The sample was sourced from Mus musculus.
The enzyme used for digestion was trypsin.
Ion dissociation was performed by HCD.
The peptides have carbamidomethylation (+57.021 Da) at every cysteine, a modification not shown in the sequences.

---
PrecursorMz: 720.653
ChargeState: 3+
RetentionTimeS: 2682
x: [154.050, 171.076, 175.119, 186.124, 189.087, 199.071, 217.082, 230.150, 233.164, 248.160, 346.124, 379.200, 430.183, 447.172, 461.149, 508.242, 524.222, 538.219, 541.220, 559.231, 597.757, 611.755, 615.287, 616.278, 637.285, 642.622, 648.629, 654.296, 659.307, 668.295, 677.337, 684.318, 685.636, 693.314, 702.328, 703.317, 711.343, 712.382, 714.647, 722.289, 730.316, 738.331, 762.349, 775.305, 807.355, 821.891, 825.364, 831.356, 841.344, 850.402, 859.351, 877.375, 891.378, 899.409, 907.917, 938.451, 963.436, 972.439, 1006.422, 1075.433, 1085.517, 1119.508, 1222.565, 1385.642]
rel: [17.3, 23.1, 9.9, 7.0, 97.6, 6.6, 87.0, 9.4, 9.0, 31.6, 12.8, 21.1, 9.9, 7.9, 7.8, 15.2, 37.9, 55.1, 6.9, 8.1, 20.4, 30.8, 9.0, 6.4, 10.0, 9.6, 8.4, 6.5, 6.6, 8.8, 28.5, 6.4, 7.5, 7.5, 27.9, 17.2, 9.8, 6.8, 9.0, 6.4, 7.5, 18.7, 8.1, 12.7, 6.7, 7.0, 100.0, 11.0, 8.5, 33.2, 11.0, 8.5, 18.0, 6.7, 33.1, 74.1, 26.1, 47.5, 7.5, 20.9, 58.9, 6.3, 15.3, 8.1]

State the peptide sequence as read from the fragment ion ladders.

Precursor m/z = 720.653, charge = 3+, neutral mass = 2158.937 Da.

The y ions, taken from the C-terminus, build up from water plus a proton (19.018):
y2 248.160: +229.142 = a gap consistent with K + T
y3 379.200: +131.040 = M
y4 508.242: +129.042 = E
y5 637.285: +129.043 = E
y6 738.331: +101.046 = T
y7 825.364: +87.033 = S
y8 938.451: +113.087 = L/I
y9 1085.517: +147.066 = F
y10 1222.565: +137.048 = H
y11 1385.642: +163.077 = Y
Subtracting the last y ion from MH+: 774.30 = an unassigned stretch

b series (read from the N-terminus; start 1.007, a proton):
b2 217.082: +216.075 = a gap consistent with D + T, or E + S
b3 346.124: +129.042 = E
b4 461.149: +115.025 = D
b 775.305: +314.156 = a gap consistent with K + W, or Q + W
b 1075.433: +300.128 = a gap consistent with H + Y, or N + W

From these steps alone: {216.075}ED{314.156}YHFLSTEEM{229.142}. L = Leu or Ile.

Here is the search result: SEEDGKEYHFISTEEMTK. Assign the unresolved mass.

216.075: SE, 216.075 by calculation
314.156: GKE, 314.159 by calculation
229.142: TK, 229.143 by calculation
Peptide mass: 2158.936 Da (calculated).

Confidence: firm, 99%
Peak labels:
ion	m/z
y2	248.160
y3	379.200
y4	508.242
y5	637.285
y6	738.331
y7	825.364
y8	938.451
y9	1085.517
y10	1222.565
y11	1385.642
y11++	693.314
y13++	821.891
y14++	850.402
y15++	907.917
y16++	972.439
y16+++	648.629
b2	217.082
b3	346.124
b4	461.149
b7	775.305
b9	1075.433
b9++	538.219
b10++	611.755
b11++	668.295
b15++	891.378
y2-H2O	230.150
y7-H2O	807.355
y11-H2O++	684.318
y15-NH3++	899.409
y16-H2O++	963.436
b2-H2O	199.071
a2	189.087
p-H2O+++	714.647
internal-GK	186.124
internal-STEE	447.172